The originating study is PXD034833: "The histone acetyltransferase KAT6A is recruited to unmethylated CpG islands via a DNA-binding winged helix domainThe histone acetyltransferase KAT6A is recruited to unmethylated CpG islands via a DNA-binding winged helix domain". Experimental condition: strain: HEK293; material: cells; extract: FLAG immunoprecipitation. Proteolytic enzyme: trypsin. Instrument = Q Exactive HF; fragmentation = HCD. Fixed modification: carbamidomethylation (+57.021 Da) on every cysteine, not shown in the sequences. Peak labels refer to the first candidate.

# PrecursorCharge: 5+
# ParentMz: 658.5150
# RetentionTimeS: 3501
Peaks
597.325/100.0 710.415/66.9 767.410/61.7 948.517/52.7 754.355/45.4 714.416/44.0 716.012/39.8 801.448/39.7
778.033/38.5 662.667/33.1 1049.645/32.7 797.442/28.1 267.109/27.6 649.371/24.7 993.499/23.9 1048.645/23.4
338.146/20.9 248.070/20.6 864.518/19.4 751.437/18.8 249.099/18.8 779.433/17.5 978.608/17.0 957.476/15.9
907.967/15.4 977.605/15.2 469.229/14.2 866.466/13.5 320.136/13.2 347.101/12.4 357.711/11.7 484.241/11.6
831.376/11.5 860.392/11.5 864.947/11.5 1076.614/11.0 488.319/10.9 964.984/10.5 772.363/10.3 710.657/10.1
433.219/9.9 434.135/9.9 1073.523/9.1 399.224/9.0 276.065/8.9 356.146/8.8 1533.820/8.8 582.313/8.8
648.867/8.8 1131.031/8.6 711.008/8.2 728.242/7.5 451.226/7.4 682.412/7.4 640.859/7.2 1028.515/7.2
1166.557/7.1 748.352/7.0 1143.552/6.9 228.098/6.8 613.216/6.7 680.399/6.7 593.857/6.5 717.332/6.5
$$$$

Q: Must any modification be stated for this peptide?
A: None.

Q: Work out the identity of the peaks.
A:
248.070: int SC
276.065: int DC
347.101: int CAD
356.146: int PEE
357.711: y6^2+
399.224: b7^2+
434.135: int SCAD
469.229: int PEEL
484.241: b4
488.319: y4
582.313: int PEELI
597.325: b5
662.667: y18^3+
682.412: a6
710.415: b6
714.416: y6
716.012: y19^3+
754.355: y20^3+
767.410: y13^2+
778.033: y21^3+
779.433: b7-18
797.442: b7
801.448: y7
831.376: y22^3+
860.392: y23^3+
907.967: y16^2+
948.517: y8
957.476: b8
964.984: y17^2+
993.499: y18^2+
1028.515: b9
1073.523: y19^2+
1076.614: y9
1131.031: y20^2+
1166.557: y21^2+
1533.820: y13

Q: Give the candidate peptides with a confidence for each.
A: KPEELISCADCGNSGHPSCLKFSPELTVR (high, 99%)
Likely interfering peptide: EHALLAYTLGVK/2 at m/z 657.87, with b2 267.109, b3 338.146, y6 680.399, y7 751.437, y8 864.518, y9 977.605, y10 1048.645